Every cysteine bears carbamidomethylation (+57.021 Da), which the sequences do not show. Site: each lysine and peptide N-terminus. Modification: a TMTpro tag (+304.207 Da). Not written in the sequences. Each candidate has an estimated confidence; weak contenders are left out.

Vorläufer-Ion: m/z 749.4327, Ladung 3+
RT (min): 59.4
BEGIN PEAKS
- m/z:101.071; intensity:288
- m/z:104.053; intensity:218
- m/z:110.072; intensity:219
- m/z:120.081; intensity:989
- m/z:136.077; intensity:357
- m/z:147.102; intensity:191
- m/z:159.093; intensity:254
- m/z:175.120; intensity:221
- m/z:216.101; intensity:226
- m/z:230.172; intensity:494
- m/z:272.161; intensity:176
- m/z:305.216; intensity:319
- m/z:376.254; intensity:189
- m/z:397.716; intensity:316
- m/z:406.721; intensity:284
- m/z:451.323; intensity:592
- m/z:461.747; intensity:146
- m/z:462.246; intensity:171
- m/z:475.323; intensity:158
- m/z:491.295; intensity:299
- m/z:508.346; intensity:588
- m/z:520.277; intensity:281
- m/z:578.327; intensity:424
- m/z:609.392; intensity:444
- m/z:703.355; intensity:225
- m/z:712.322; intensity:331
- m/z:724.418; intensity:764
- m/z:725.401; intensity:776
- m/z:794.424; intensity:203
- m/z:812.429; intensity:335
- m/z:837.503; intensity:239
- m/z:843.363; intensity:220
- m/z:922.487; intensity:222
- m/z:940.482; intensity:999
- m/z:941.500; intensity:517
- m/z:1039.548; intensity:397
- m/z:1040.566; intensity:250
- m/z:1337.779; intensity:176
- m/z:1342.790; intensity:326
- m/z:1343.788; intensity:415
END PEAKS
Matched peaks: y1 +K at 451.323 | y2 +G at 508.346 | y3 +T at 609.392 | y4 +D at 724.418 | y5 +I at 837.503 | b1 +W at 491.295 | b2 +S at 578.327 | b3 +F at 725.401 | b4 +S at 812.429 | b5 +Q at 940.482 | b6 +V at 1039.548 | b4-H2O at 794.424 | b5-H2O at 922.487 | int. TGL at 272.161 | Imm-Q at 101.071 | Imm-F at 120.081 | Imm-W at 159.093 | intact tag at 305.216
Peptide: WSFSQVVTGLIDTGK [0.99]
PTMs: only the fixed ones
Monoisotopic mass: 2245.2604 Da
Error: +7.1 ppm
Cleavages seen: 11 of 14
Protein match: Superkiller complex protein 3 (Skic3, F8VPK0)
Location: 1326-1340
Precursor neutral mass: 2245.276 Da

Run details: The sample was sourced from Mus musculus. The sample: material: medial prefrontal cortex. The sample was digested using trypsin. The data come from Orbitrap Fusion Lumos.